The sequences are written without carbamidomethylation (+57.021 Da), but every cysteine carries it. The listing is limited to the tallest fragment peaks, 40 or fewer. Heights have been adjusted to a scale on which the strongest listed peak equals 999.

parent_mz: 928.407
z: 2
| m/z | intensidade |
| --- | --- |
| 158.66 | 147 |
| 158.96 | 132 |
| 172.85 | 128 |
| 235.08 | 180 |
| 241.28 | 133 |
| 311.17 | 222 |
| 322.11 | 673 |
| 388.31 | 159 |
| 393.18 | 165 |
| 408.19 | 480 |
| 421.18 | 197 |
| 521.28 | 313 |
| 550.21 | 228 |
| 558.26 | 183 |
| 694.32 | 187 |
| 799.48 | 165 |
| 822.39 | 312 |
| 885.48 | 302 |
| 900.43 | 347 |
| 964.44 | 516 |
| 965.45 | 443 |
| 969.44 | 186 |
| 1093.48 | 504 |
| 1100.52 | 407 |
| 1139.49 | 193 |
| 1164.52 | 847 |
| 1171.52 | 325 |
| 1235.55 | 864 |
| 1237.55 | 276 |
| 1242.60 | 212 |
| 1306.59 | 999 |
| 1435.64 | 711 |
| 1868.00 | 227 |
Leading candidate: SSM[Oxidation]VEAAAEANEELM[Oxidation]NK [99%]
Monoisotopic mass: 1854.7975 Da
Bonds covered: 9 of 16
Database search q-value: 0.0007
Source protein: Elongation factor G 1 (fusA, Q9HWD2)
Species: Pseudomonas aeruginosa
Measured neutral mass: 1854.799 Da
Stretches of unproven order: S1-M3, A10-E13, M15-K17
Explained peaks:
m/z 235.08: internal-SM[Oxidation]
m/z 322.11: b3
m/z 393.18: a4
m/z 408.19: y3
m/z 421.18: b4
m/z 521.28: y4
m/z 550.21: b5
m/z 964.44: y8
m/z 1093.48: y9
m/z 1100.52: y10-CH4SO
m/z 1164.52: y10
m/z 1235.55: y11
m/z 1242.60: y12-CH4SO
m/z 1306.59: y12
m/z 1435.64: y13

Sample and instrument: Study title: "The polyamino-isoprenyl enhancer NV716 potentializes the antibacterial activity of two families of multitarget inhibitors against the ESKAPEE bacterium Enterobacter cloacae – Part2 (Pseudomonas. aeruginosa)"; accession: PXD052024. Taxon: Pseudomonas aeruginosa BWHPSA046. Sample conditions: strain: PAO1; material: total cell lysate; extract: streptavidin enrichment of desthiobiotin-clicked proteins. The digest was prepared with trypsin. Measurements were performed with Q Exactive Plus as the instrument. Peaks come from MaxQuant's processed lists, in which most multiply charged fragments are given as 1+.